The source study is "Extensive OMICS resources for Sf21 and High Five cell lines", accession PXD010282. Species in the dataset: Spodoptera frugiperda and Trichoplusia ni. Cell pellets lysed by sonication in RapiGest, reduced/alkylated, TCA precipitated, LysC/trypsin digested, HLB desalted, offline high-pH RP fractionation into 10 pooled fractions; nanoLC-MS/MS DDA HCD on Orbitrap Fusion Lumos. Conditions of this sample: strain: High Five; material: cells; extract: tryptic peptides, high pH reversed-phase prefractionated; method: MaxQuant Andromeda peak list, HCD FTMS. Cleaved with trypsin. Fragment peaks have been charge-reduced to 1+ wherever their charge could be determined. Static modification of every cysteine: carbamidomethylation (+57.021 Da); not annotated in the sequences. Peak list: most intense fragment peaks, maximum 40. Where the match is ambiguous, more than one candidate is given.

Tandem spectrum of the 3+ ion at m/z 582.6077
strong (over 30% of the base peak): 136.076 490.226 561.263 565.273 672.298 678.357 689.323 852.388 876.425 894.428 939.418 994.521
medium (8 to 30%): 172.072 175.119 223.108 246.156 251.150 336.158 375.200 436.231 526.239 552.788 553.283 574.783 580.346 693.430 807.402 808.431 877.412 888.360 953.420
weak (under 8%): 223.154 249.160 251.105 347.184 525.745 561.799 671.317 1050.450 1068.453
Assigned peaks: 175.12: y1, 246.16: y2, 375.20: y3, 490.23: y4, 561.26: y5, 689.32: y6, 852.39: y7, 939.42: y8, 1068.45: y9, 251.15: b2, 436.23: b4, 565.27: b5, 678.36: b6, 807.40: b7, 894.43: b8, 671.32: y6-H2O, 672.30: y6-NH3, 336.16: y6-H2O++, 1050.45: y9-H2O, 347.18: b3-H2O, 876.43: b8-H2O, 877.41: b8-NH3, 223.15: a2, 223.11: internal SY-CO, 251.11: internal SY, 136.08: Y immonium
Proposed sequence: HLNAELESYQADEAR
Probability correct: 99%
Modified residues: none; Elemental formula: C73H112N22O28; Calculated mass: 1744.8016 Da; Explained intensity: 81%; Bonds covered: 12 of 14; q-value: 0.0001; Protein's organism: Trichoplusia ni; Order not shown by the fragments: H1-L2, N3-A4